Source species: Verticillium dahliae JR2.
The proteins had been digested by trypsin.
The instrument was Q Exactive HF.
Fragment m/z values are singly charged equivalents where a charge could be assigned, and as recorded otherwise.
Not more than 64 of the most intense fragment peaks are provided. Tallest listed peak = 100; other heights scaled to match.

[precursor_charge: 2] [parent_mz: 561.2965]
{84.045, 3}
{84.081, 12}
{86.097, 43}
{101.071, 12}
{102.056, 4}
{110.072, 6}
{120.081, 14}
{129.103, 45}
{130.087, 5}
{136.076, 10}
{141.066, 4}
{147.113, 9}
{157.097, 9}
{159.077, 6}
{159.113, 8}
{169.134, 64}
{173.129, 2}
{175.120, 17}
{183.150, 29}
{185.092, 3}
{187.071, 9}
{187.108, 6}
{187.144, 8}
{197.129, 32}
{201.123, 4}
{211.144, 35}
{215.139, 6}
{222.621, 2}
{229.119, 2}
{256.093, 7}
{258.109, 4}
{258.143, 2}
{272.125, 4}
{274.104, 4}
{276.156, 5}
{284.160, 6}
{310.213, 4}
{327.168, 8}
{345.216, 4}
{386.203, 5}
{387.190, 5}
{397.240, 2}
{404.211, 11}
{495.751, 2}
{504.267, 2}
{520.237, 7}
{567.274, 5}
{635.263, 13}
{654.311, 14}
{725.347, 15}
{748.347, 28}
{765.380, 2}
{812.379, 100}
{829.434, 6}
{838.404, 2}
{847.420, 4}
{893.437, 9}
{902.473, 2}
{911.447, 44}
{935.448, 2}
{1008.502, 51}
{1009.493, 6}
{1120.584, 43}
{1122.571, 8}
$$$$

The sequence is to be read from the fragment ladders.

Precursor neutral mass is 1120.578 Da (m/z 561.2965, charge state 2+).

y-ion series, C-terminus onward, starting at 19.018 (water plus a proton):
y1 147.113: +128.095 = K
y2 276.156: +129.043 = E
y3 404.211: +128.055 = Q
y4 567.274: +163.063 = Y
y5 654.311: +87.037 = S
y6 725.347: +71.036 = A
y7 812.379: +87.032 = S
y8 911.447: +99.068 = V
y9 1008.502: +97.055 = P
Subtracting the last y ion from MH+: 113.08 = L/I

b ladder as read from the N-terminus, with a proton (1.007) as the base:
b2 211.144: +210.137 = a mass that would fit L/I + P
b3 310.213: +99.069 = V
b4 397.240: +87.027 = S

Peptide: LPVSASYQEK | calculated mass: 1120.576 Da. Caveat: nothing in these steps tells L from I.

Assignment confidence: confident, 99%
What each peak is:
m/z 147.113: y1
m/z 276.156: y2
m/z 404.211: y3
m/z 567.274: y4
m/z 654.311: y5
m/z 725.347: y6
m/z 812.379: y7
m/z 911.447: y8
m/z 1008.502: y9
m/z 211.144: b2
m/z 310.213: b3
m/z 397.240: b4
m/z 129.103: y1-H2O
m/z 130.087: y1-NH3
m/z 258.143: y2-H2O
m/z 386.203: y3-H2O
m/z 387.190: y3-NH3
m/z 893.437: y8-H2O
m/z 495.751: y9-H2O²⁺
m/z 183.150: a2
m/z 141.066: int. SA-H2O
m/z 159.077: int. SA
m/z 159.113: int. VS-CO
m/z 169.134: int. PV-CO
m/z 187.108: int. VS
m/z 197.129: int. PV
m/z 258.109: int. QE
m/z 284.160: int. PVS
m/z 84.045: immonium E-H2O
m/z 84.081: immonium K-NH3
m/z 86.097: immonium L/I
m/z 101.071: immonium Q
m/z 102.056: immonium E
m/z 136.076: immonium Y